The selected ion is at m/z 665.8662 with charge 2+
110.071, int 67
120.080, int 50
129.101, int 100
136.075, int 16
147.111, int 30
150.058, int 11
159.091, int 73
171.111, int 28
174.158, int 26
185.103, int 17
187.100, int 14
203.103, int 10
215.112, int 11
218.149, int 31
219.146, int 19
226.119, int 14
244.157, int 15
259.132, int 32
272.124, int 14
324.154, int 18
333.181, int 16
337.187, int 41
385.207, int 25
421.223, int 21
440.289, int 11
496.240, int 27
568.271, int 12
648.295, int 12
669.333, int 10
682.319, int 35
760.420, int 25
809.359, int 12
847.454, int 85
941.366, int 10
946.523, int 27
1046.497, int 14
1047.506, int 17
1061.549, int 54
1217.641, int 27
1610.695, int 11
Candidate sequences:
* IGVDVSSAENVLK: 0.99
PTMs: none
Elemental formula: C57H99N15O21
Error: +2.9 ppm
Matched intensity: 38%
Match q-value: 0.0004
Neutral mass: 1329.718 Da
Stretches of unproven order: S7-L12
Fragment assignments:
| m/z | ion |
|---|---|
| 129.101 | y_1-H2O |
| 147.111 | y_1 |
| 171.111 | b_2 |
| 272.124 | int(GVD) |
| 385.207 | b_4 |
| 760.420 | y_7 |
| 847.454 | y_8 |
| 946.523 | y_9 |
| 1061.549 | y_10 |
| 1217.641 | y_12 |

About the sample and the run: Peptides were generated by digestion with trypsin.